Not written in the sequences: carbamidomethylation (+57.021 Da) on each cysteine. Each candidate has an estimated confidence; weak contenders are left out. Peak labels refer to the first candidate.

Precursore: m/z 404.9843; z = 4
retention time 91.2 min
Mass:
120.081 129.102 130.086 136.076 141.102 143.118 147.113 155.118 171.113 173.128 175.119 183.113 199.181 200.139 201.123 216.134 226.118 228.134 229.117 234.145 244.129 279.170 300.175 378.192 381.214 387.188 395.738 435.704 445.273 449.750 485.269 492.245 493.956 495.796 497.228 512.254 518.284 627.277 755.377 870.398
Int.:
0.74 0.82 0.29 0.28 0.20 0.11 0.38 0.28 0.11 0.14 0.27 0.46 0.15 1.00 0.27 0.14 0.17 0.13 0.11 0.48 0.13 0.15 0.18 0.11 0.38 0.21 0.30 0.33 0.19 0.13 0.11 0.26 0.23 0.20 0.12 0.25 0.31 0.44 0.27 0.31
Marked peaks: {"175.12": "y(1) +R", "130.09": "y(3)^3 +RG", "395.74": "y(7)^2", "445.27": "y(8)^2 +V", "495.80": "y(9)^2 +T", "493.96": "y(13)^3", "449.75": "b(8)^2", "485.27": "b(9)^2 +A", "518.28": "y(4)-17", "497.23": "b(4)-17", "120.08": "imm. F", "136.08": "imm. Y"}
Best match: HGRYLTVAAIFRGR (0.99)
Mods: none
Precursor error: +1.3 ppm
Matched intensity: 29%
Bond coverage: 8 of 13
Neutral mass: 1615.908 Da
Residues the ladder does not order: G2-L5, I10-F11, R12-G13

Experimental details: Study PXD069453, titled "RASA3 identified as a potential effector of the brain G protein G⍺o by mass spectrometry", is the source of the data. Origin (species): Mus musculus. The proteins underwent trypsin digestion. The mass spectrometer was Q Exactive Plus.